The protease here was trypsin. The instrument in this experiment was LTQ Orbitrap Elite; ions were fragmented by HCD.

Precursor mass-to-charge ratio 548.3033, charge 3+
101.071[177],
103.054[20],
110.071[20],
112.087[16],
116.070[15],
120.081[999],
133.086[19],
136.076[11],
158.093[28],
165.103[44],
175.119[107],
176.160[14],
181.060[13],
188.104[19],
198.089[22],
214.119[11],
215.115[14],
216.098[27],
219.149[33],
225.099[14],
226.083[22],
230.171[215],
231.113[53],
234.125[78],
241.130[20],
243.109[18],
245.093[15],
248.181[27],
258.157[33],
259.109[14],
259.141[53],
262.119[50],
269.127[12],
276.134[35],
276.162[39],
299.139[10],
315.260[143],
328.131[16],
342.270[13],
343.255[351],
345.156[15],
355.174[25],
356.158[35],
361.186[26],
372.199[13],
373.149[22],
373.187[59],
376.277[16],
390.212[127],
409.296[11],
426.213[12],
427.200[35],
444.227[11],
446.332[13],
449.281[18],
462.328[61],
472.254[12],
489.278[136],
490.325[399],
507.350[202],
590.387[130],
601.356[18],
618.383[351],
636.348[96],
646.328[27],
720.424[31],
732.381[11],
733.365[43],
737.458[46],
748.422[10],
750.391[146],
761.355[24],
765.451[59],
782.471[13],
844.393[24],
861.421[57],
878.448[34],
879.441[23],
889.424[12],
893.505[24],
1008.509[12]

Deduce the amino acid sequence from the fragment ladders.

Given a precursor m/z of 548.3033 and a charge of 3+, the neutral mass equals 1641.888 Da.

y series, reading in from the C-terminus, initial value water plus a proton (19.018):
y1 175.119: +156.101 = R
y3 390.212: +215.093 = a mass that would fit N + T, or Q + S
y4 489.278: +99.066 = V
y5 636.348: +147.070 = F
y6 750.391: +114.043 = N
y7 878.448: +128.057 = Q
Subtract the last y ion from the whole peptide (MH+): 764.45 = an open gap

Reading from the N-terminal end, the b series starts at a proton (1.007):
b1 343.255: +342.248 = L/I with the terminal +229.16
b2 490.325: +147.070 = F
b3 618.383: +128.058 = Q
b4 765.451: +147.068 = F
b5 893.505: +128.054 = Q

These singly charged ions give only part of the sequence: (+229.16)-LFQFQNFV[215.093]R. Each L may be isoleucine.

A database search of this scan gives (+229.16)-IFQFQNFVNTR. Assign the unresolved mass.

NT weighs 215.091, for the gap of 215.093.
The whole peptide comes to 1641.883 Da, against 1641.888 measured.

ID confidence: 99%
Annotated peaks: 101.071 immonium Q, 112.087 immonium R-NH3, 120.081 immonium F, 158.093 y1-NH3, 175.119 y1, 188.104 NT-CO internal, 198.089 NT-H2O internal, 214.119 VN internal, 215.115 QN-CO internal, 216.098 NT internal, 230.171 intact tag, 234.125 NF-CO internal, 243.109 QN internal, 258.157 y2-H2O, 259.141 y2-NH3, 262.119 NF internal, 276.134 FQ internal, 315.260 a1, 343.255 b1, 361.186 NFV internal, 372.199 y3-H2O, 373.187 y3-NH3, 390.212 y3, 462.328 a2, 472.254 y4-NH3, 489.278 y4, 490.325 b2, 590.387 a3, 601.356 b3-NH3, 618.383 b3, 636.348 y5, 732.381 y6-H2O, 733.365 y6-NH3, 737.458 a4, 748.422 b4-NH3, 750.391 y6, 765.451 b4, 861.421 y7-NH3, 878.448 y7, 893.505 b5